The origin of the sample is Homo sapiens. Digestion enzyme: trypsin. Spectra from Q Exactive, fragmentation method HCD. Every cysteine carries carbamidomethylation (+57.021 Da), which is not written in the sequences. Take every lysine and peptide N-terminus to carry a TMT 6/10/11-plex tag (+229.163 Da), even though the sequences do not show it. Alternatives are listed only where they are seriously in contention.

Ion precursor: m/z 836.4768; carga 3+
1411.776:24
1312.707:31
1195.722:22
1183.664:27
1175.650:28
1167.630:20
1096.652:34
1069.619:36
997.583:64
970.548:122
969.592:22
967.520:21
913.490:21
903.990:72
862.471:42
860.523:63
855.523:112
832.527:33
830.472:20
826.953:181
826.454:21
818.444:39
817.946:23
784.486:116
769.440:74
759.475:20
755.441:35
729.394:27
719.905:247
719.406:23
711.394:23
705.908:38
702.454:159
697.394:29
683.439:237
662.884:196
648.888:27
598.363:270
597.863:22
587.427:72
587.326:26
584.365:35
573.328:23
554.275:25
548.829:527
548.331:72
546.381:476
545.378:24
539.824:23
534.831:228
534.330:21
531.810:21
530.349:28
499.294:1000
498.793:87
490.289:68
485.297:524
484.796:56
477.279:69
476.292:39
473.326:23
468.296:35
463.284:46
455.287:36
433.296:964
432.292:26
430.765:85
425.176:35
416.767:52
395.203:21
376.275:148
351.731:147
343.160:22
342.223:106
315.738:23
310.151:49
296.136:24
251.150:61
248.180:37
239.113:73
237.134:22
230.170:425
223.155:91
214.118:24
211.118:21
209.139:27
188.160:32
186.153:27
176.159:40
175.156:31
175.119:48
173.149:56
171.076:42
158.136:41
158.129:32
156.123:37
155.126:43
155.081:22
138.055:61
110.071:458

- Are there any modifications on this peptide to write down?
  No, none to report.

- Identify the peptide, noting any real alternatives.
  KDGTHVVENVDATHIGK
ID confidence: 99%

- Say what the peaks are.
  499.294 = b5++, 433.296 = y2+, 548.829 = b6++, 546.381 = y3+, 110.071 = imm H, 230.170 = intact tag, 598.363 = b7++, 719.905 = b9++, 683.439 = y4+, 662.884 = b8++, 826.953 = b11++, 702.454 = b2+, 376.275 = y1+, 351.731 = b2++, 970.548 = y7+, 784.486 = y5+, 855.523 = y6+, 342.223 = y4++, 223.155 = int HI-CO, 430.765 = b4++, 769.440 = b10++, 239.113 = int TH, 587.427 = b1+, 903.990 = b13-H2O++, 490.289 = b5-H2O++, 997.583 = b5+, 860.523 = b4+, 251.150 = int HI, 310.151 = int ATH, 862.471 = b12++, 818.444 = b11-NH3++, 1069.619 = y8+, 425.176 = int DATH, 1096.652 = b6+, 832.527 = a4+, 1312.707 = y10+, 1183.664 = y9+, 209.139 = int HV-CO, 296.136 = int GTH, 214.118 = int NV, 1411.776 = y11+, 539.824 = b6-H2O++, 817.946 = b11-H2O++, 711.394 = b9-NH3++, 1195.722 = b7+, 343.160 = int VEN, 969.592 = a5+, 237.134 = int HV, 211.118 = int TH-CO, 395.203 = int GTHV, 830.472 = precursor-H2O+++, 759.475 = b3+

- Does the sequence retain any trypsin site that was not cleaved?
  1 (after K1).

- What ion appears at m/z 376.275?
  The identity of the m/z 376.275 peak is y1+: the last residue (K), charge 1+.

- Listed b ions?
  b1, b2, b3, b4, b5, b6, b7, b8, b9, b10, b11 and b12.